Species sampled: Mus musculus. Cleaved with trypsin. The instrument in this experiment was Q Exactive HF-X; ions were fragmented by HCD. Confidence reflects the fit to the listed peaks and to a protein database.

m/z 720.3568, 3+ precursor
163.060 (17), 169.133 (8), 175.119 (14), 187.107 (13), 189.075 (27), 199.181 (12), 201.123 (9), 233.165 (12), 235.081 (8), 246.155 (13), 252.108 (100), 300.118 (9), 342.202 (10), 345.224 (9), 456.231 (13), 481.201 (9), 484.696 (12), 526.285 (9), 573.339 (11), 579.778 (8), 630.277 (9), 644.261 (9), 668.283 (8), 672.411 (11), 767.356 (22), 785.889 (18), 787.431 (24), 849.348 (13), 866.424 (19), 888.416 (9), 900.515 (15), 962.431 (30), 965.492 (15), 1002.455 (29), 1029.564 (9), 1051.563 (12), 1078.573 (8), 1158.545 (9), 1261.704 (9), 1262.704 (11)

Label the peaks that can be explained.
175.119 is y1 +R, 246.155 is y2 +A, 345.224 is y3 +V, 573.339 is y5 +ID, 672.411 is y6 +V, 787.431 is y7 +D, 900.515 is y8 +I, 1029.564 is y9 +E, 481.201 is b4, 644.261 is b5 +Y, 630.277 is b11 2+, 187.107 is a2

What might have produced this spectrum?
DVEHYVGSDKEIDVIDVAR
Conf.: 99%
Also possible: none close

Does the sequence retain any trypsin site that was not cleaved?
Missed after K10; count 1.

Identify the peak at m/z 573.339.
Peak at m/z 573.339, assigned y5: the last 5 residues (IDVAR), charge 1+.

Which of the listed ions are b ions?
b4, b5 and b11.

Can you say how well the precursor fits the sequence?
From the calculated m/z, 720.3587, an error of -2.6 ppm follows.